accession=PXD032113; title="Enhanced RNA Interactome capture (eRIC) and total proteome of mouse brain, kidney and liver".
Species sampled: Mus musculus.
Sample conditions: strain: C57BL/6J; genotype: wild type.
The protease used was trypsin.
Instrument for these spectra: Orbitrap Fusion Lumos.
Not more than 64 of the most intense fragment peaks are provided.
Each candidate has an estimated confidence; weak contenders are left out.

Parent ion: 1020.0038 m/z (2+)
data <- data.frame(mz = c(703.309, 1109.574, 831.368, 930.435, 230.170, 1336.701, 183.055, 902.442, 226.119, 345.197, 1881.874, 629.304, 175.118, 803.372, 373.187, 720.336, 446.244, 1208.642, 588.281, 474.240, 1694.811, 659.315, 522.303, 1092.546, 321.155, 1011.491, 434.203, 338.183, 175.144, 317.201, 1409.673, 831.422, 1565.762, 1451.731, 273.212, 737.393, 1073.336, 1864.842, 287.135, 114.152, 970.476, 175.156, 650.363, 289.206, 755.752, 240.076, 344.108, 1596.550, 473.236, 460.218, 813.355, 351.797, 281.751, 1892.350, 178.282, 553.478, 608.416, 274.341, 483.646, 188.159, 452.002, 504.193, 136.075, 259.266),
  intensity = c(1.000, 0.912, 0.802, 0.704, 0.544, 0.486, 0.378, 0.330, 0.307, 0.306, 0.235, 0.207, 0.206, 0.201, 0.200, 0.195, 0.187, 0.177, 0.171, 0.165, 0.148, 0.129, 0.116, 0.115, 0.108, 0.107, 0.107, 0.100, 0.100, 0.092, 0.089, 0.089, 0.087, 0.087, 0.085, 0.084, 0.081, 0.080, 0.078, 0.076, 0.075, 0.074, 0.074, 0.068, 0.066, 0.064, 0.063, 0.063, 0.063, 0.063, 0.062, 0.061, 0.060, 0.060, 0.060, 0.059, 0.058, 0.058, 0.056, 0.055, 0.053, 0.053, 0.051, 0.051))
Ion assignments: 175.118 [y1 +R], 338.183 [y2 +Y], 522.303 [y4 +AI], 650.363 [y5 +Q], 737.393 [y6 +S], 1109.574 [y9 +PQF], 1208.642 [y10 +V], 1336.701 [y11 +Q], 1451.731 [y12 +D], 1565.762 [y13 +N], 1694.811 [y14 +E], 345.197 [b1 +[+229.1629]-D], 474.240 [b2 +E], 588.281 [b3 +N], 703.309 [b4 +D], 831.368 [b5 +Q], 930.435 [b6 +V], 321.155 [y2-NH3], 1092.546 [y9-NH3], 813.355 [b5-H2O], 317.201 [a1], 446.244 [a2], 803.372 [a5], 902.442 [a6], 1011.491 [p-NH3^2], 226.119 [internal-PQ], 287.135 [internal-SQA], 373.187 [internal-PQF], 434.203 [internal-FSQA], 460.218 [internal-PQFS], 659.315 [internal-PQFSQA], 136.075 [imm(Y)], 230.170 [cleaved tag]
ID: [+229.1629]-DENDQVPQFSQAIYR
Match confidence: 99%
Modifications: a TMT 6/10/11-plex tag on the N-terminus; Formula: C86[13C]4H136N23[15N]O30; Mass error: -1.4 ppm; Backbone bonds with an ion: 11 of 14; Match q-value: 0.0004; Protein: Cadherin-16 (Cdh16, O88338); Position in protein: 120-134; Taxon: Mus musculus; Neutral mass: 2037.993 Da